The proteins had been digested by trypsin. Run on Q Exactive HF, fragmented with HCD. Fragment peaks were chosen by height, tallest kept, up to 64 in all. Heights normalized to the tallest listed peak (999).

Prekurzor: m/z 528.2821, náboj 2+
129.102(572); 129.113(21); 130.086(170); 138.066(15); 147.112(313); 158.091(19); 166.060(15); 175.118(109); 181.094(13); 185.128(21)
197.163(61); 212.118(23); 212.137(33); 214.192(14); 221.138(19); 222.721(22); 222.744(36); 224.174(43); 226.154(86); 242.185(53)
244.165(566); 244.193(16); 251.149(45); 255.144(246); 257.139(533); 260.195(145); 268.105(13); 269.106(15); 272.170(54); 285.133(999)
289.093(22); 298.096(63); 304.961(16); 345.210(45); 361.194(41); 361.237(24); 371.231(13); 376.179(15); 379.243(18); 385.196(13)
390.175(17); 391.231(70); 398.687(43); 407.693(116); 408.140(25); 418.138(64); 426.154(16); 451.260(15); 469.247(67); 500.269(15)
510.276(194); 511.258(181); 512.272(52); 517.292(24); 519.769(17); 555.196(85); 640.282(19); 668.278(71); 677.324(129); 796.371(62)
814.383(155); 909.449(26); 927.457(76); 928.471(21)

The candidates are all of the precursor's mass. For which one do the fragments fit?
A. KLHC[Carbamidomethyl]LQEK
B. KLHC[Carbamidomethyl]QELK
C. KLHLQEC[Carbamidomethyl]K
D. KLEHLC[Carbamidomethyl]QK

B - KLHC[Carbamidomethyl]QELK. b and y ions with a match: 9 for A, 12 for B, 8 for C and 7 for D.

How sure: 99%
Interpreted peaks: 129.10 -> y1-H2O, 130.09 -> y1-NH3, 147.11 -> y1, 214.19 -> a2, 224.17 -> b2-H2O, 242.19 -> b2, 260.20 -> y2, 361.24 -> b3-H2O, 371.23 -> y3-H2O, 379.24 -> b3, 390.18 -> b6-NH3++, 398.69 -> b6++, 407.69 -> y6++, 418.14 -> internal C[Carbamidomethyl]QE, 426.15 -> internal HC[Carbamidomethyl]Q, 500.27 -> y4-NH3, 517.29 -> y4, 519.77 -> parent-NH3++, 555.20 -> internal HC[Carbamidomethyl]QE, 677.32 -> y5, 796.37 -> b6, 814.38 -> y6, 909.45 -> b7, 927.46 -> y7